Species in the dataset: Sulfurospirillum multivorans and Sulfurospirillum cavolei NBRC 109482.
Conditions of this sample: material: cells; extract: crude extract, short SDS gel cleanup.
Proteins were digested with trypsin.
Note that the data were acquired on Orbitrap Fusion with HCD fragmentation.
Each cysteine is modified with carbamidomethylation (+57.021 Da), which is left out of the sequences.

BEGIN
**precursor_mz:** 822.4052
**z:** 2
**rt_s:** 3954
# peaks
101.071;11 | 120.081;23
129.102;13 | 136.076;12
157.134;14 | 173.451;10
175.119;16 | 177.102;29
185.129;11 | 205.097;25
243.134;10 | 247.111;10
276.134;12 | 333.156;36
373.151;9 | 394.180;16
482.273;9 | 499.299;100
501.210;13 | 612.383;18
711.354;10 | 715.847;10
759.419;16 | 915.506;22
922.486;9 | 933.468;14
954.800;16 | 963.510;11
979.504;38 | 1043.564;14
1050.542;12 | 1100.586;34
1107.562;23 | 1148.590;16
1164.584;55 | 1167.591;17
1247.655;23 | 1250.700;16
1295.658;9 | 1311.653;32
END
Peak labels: 175.119 y1 +R, 499.299 y4 +PNI, 612.383 y5 +I, 759.419 y6 +M[+15.9949], 922.486 y7 +Y, 979.504 y8 +G, 1050.542 y9 +A, 1107.562 y10 +G, 1164.584 y11 +G, 1311.653 y12 +F, 205.097 b2 +GF, 333.156 b3 +Q, 482.273 y4-NH3, 915.506 y8-CH4SO, 1043.564 y10-CH4SO, 1100.586 y11-CH4SO, 1247.655 y12-CH4SO, 177.102 a2, 276.134 int FQ, 101.071 immonium Q, 120.081 immonium F, 136.076 immonium Y
Assignment: GFQFGGAGYM[+15.9949]IPNIR
P(correct): 99%
PTMs: oxidation on M10; Elemental formula: C75H110N20O20S; Precursor mass error: +2.0 ppm; Source protein: Aldehyde oxidoreductase (SMUL_2101, A0AA86AMD8); Residues: 501-515